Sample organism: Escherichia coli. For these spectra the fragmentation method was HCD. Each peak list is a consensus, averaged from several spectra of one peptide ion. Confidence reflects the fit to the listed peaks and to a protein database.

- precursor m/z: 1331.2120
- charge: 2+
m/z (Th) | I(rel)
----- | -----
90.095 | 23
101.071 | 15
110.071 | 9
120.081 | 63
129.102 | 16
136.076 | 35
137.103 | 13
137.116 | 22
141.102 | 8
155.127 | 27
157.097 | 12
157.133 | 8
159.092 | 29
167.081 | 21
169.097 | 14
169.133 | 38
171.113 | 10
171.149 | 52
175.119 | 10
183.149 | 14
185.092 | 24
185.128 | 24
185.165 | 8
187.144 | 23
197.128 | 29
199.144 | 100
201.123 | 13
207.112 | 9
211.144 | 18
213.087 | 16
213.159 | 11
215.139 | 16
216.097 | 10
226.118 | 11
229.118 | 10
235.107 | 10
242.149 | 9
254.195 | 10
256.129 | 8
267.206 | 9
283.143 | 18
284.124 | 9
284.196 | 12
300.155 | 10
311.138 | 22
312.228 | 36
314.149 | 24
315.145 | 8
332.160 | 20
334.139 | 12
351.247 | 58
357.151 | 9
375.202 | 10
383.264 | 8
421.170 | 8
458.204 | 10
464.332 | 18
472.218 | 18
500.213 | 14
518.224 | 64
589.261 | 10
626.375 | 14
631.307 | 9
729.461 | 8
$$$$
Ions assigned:
y1 +K(+8) 155.127
y2 +V 254.195
y3 +P 351.247
y4 +L 464.332
b2 +VV 199.144
b3 +I 312.228
b4 +A 383.264
y1-H2O 137.116
a2 171.149
int(APS) 256.129
int(VIA) 284.196
int(ADI) 300.155
int(PSF-H2O) 314.149
int(PSF) 332.160
int(FAD) 334.139
int(NNQ) 357.151
int(SFAD) 421.170
int(PSFAD) 518.224
int(PSFADI) 631.307
immonium Q 101.071
immonium F 120.081
immonium Y 136.076
Leading candidate: VVIAPSFADIFYGNSFNNQLLPVK(+8)
P(correct): 0.90
Next best: none in contention
Formula: C120[13C]6H189N27[15N]2O34 | Bonds covered: 7 of 23 | Protein: 3-isopropylmalate dehydratase small subunit (leuD, P30126) | Residues whose order the peaks leave open: P5-L20